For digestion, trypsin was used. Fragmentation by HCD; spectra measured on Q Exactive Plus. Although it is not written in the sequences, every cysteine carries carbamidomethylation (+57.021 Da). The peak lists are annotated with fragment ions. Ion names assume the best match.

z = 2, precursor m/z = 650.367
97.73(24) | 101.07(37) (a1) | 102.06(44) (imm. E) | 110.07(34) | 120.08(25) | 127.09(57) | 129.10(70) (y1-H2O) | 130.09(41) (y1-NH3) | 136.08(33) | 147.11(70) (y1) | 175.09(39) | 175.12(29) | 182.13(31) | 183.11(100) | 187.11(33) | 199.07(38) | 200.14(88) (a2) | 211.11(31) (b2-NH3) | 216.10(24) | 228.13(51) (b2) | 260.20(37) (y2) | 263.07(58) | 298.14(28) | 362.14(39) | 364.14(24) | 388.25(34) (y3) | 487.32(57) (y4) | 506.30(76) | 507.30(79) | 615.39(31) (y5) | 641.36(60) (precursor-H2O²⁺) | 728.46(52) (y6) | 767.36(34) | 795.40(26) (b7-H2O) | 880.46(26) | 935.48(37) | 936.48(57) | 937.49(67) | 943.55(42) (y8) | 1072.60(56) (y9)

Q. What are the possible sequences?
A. {"QVESQLQVQLK": "99%"}

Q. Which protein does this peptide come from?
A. RING finger protein 214 (Rnf214, Q8BFU3), residues 249 to 259.